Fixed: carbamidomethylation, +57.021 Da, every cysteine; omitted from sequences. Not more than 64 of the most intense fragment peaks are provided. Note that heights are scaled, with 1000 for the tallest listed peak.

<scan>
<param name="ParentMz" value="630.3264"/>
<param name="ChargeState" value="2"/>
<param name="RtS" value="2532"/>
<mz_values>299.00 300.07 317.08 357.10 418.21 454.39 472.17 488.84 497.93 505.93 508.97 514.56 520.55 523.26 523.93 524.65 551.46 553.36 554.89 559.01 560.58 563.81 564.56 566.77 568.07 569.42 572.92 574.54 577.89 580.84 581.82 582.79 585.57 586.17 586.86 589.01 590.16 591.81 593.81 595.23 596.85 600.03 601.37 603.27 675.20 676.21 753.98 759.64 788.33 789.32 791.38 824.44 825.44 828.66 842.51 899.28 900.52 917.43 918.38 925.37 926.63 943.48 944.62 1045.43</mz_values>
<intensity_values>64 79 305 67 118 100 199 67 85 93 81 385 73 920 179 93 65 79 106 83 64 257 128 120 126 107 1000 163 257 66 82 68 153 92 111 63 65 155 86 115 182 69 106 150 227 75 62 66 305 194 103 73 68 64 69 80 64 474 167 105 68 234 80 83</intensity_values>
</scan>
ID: DVKELKETPNS
Conf.: 99%
Lower-ranked matches: none
Mods: none
Elemental formula: C53H90N14O21
Theoretical neutral mass: 1258.6405 Da
Precursor mass error: -1.8 ppm
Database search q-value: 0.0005
Observed mass: 1258.638 Da
Order not fixed by the main ion series: K6-E7, P9-N10
Fragment assignments:
y3-H2O: 299.00
y3-NH3: 300.07
y3: 317.08
y4: 418.21
b4: 472.17
y9++: 523.26
y10++: 572.92
b10++: 577.89
y6: 675.20
y6 isotope: 676.21
y7: 788.33
y7 isotope: 789.32
b7-H2O: 824.44
b7: 842.51
y8: 917.43
y8 isotope: 918.38
b8-H2O: 925.37
b8: 943.48
b8 isotope: 944.62
y9: 1045.43

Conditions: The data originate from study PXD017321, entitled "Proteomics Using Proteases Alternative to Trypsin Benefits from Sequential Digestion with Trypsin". Origin (species): Schizosaccharomyces pombe OY26. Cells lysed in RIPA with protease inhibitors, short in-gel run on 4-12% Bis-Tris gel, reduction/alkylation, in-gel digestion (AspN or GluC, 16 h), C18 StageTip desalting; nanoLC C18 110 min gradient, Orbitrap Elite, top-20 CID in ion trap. Sample details: strain: oy26; material: whole cell lysate; extract: in-gel digest with AspN. Digested with Asp-N. Fragmentation was carried out by CID, with LTQ Orbitrap Elite as the instrument. Fragment tolerance: 0.5 m/z.